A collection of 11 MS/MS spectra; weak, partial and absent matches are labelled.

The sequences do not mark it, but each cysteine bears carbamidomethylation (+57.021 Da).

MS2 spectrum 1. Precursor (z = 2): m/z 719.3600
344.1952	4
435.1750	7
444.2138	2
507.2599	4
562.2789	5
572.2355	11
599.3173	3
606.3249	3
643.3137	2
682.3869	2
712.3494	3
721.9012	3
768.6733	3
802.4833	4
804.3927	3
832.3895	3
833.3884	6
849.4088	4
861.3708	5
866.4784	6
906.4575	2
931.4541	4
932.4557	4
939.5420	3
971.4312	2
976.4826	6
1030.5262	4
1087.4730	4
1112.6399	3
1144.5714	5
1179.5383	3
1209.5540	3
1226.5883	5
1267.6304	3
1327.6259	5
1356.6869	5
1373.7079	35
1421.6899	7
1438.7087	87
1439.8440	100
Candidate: (-18.01)-EWHHFLVVNM(+15.99)K, long shot, 30%
Peak assignments:
  344.1952 y3-64
  435.1750 b3
  507.2599 y4
  572.2355 b4
  606.3249 y5
  802.4833 y7-64
  804.3927 a6
  832.3895 b6
  866.4784 y7
  931.4541 b7
  932.4557 b7 M+1
  939.5420 y8-64
  1030.5262 b8
  1144.5714 b9

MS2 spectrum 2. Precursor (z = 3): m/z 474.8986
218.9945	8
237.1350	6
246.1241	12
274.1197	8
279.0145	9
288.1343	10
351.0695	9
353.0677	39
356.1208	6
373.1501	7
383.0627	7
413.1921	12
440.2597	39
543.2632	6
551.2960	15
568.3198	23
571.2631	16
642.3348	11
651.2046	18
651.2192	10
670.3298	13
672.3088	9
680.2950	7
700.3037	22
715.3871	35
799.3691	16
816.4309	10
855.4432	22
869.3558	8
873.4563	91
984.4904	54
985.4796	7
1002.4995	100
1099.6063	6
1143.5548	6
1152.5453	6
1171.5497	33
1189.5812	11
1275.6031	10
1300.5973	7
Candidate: FSWEGTFQHVGK, near certain, 99%
Precursor mass error: +0.8 ppm; Explained intensity: 65%; Bonds covered: 7 of 11; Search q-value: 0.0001; Species: Mus musculus; Peptide ends: one end was not made by the enzyme
Peak assignments:
  237.1350 int(HV)
  246.1241 int(SW-28)
  274.1197 int(SW)
  373.1501 int(WEG)
  413.1921 int(FQH)
  440.2597 y4
  551.2960 y5-17
  568.3198 y5
  715.3871 y6
  816.4309 y7
  855.4432 y8-18
  873.4563 y8
  984.4904 y9-18
  985.4796 y9-17
  1002.4995 y9
  1171.5497 y10-17
  1275.6031 y11

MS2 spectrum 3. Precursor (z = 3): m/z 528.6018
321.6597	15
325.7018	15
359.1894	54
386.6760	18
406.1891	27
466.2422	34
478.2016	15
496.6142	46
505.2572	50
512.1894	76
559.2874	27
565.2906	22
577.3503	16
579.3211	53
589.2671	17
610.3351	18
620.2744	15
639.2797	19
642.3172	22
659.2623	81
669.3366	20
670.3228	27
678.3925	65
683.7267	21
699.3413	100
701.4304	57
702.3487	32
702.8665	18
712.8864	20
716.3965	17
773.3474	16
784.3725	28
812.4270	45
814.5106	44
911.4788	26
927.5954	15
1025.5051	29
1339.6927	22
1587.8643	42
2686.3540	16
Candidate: not identified

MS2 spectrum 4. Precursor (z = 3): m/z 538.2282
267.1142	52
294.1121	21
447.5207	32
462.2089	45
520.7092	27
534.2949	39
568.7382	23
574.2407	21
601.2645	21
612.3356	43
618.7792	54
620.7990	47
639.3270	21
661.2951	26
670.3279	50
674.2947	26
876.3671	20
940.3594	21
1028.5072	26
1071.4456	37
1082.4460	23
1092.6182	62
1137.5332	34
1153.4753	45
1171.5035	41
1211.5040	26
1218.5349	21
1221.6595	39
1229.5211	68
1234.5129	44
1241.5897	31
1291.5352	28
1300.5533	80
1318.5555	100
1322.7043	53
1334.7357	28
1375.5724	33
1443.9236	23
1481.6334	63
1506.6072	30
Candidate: MYFLTAHHCGM(+15.99)GTA, long shot, 25%
Peak assignments:
  267.1142 a2
  520.7092 y10-18^2
  1153.4753 y11-18
  1171.5035 y11
  1218.5349 b10
  1300.5533 y12-18
  1318.5555 y12
  1481.6334 y13

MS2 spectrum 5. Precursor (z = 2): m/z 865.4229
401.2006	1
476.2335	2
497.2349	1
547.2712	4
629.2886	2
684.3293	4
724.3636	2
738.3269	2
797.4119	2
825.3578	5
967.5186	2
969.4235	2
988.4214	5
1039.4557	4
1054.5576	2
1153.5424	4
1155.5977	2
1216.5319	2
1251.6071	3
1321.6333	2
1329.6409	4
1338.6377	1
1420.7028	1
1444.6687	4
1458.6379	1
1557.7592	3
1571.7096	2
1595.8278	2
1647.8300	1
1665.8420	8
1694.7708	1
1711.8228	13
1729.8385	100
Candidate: ATLDM(+15.99)QSGIIHAAEEK, very likely, 90%
Precursor mass error: -2.3 ppm; Explained intensity: 66%; Bonds covered: 9 of 15; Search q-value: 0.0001; Species: Mus musculus; Peptide ends: one end was not made by the enzyme
Peak assignments:
  401.2006 b4
  476.2335 y4
  547.2712 y5
  684.3293 y6
  797.4119 y7
  967.5186 y9
  1054.5576 y10
  1329.6409 y12
  1444.6687 y13
  1557.7592 y14
  1729.8385 p

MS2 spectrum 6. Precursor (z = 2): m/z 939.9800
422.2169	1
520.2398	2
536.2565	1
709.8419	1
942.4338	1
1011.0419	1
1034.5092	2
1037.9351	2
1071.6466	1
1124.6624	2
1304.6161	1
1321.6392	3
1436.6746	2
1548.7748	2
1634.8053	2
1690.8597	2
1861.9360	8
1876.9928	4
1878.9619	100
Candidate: GGGHINHTIFWTNLSPK, very likely, 85%
Precursor mass error: -4.4 ppm; Explained intensity: 82%; Bonds covered: 5 of 16; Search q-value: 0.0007; Species: Mus musculus; Peptide ends: one end was not made by the enzyme
Peak assignments:
  422.2169 b5
  536.2565 b6
  709.8419 b13-17^2
  1034.5092 b10
  1304.6161 b12-17
  1321.6392 b12
  1548.7748 b14
  1690.8597 y14-17
  1878.9619 p

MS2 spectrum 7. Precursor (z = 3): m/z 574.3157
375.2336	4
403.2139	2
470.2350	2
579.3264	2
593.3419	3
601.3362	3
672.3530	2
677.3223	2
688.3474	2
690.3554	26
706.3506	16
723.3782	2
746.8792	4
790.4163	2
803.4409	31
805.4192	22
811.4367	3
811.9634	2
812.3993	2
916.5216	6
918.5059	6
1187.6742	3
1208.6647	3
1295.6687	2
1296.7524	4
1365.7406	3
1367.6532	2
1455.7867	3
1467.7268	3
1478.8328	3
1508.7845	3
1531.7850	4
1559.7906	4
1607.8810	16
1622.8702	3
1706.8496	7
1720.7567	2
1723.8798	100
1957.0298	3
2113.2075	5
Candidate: KHPEVDVLIN(-17.03)FASLR, likely, 75%
Peak assignments:
  375.2336 y3
  403.2139 b7^2
  593.3419 y5
  672.3530 y6-18
  688.3474 b6-18
  690.3554 y6
  706.3506 b6
  803.4409 y7
  805.4192 b7
  916.5216 y8
  918.5059 b8
  1455.7867 y13

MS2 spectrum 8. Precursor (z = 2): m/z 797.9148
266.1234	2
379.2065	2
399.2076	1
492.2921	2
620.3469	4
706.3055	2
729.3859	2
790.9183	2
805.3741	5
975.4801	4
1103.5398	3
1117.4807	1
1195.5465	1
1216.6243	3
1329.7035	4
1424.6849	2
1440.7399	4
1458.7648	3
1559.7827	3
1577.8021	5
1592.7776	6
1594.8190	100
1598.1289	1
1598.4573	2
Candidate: HQILQGIVFCHSR, near certain, 99%
Precursor mass error: -3.0 ppm; Explained intensity: 84%; Bonds covered: 8 of 12; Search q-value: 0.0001; Peptide ends: one end was not made by the enzyme
Peak assignments:
  266.1234 b2
  379.2065 b3
  399.2076 y3
  492.2921 b4
  620.3469 b5
  706.3055 y5
  729.3859 y12^2
  805.3741 y6
  975.4801 y8
  1103.5398 y9
  1216.6243 y10
  1329.7035 y11
  1440.7399 y12-17
  1594.8190 p

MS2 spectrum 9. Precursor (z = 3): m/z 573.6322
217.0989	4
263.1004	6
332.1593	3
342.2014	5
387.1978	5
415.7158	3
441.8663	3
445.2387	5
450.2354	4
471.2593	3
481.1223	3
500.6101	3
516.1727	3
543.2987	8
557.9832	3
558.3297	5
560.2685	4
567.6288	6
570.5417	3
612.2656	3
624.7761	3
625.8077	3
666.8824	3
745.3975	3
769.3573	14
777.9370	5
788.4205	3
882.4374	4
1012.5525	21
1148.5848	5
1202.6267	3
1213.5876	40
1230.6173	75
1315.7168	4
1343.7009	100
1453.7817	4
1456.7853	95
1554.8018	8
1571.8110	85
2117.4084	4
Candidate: FDLLW(+31.99)LIQDRPDR, very likely, 90%
Precursor mass error: -2.3 ppm; Explained intensity: 87%; Bonds covered: 8 of 12; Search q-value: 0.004; Species: Mus musculus
Peak assignments:
  263.1004 b2
  332.1593 int(LW(+31.99))
  342.2014 int(DLL)
  387.1978 y3
  450.2354 y7^2
  471.2593 b4-18
  543.2987 y4
  558.3297 int(LLW(+31.99)L)
  560.2685 int(DLLW(+31.99))
  567.6288 p-18^3
  769.3573 y6-17
  882.4374 y7-17
  1012.5525 y8
  1213.5876 y9-17
  1230.6173 y9
  1343.7009 y10
  1456.7853 y11
  1554.8018 y12-17
  1571.8110 y12

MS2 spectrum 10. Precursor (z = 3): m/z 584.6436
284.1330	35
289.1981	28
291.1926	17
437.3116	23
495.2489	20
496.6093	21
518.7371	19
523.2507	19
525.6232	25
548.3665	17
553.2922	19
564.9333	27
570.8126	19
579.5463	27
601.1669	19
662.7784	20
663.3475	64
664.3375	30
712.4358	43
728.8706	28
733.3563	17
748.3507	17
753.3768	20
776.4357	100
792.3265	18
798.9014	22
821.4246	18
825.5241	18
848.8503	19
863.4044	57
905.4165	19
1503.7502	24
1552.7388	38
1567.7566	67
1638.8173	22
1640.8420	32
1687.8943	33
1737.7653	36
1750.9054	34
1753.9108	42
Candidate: IVT(-18.01)GGSDNHLILM(+15.99)DLR, long shot, 35%
Peak assignments:
  570.8126 y9^2
  663.3475 y5
  712.4358 y6-64
  728.8706 y13^2
  776.4357 y6
  825.5241 y7-64
  863.4044 b9
  1638.8173 y15

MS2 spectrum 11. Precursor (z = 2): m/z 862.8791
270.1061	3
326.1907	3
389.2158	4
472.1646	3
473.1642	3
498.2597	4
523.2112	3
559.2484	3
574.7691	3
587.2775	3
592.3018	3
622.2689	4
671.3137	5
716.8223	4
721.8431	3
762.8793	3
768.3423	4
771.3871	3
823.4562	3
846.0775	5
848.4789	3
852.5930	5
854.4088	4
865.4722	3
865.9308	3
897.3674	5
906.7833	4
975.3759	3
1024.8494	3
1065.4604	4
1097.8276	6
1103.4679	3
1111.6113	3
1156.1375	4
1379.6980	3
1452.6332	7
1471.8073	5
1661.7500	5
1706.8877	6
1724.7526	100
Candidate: SGGASYVDFLCHM(+15.99)HK, toss-up, 55%
Peak assignments:
  523.2112 b6
  1103.4679 y8
  1452.6332 y11
  1724.7526 p

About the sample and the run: The origin of the sample is Mus musculus. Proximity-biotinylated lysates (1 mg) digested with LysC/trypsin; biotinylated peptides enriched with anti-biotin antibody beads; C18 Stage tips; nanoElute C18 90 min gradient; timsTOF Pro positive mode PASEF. Digest: trypsin. Instrument = timsTOF Pro. Fragment peaks have been charge-reduced to 1+ wherever their charge could be determined.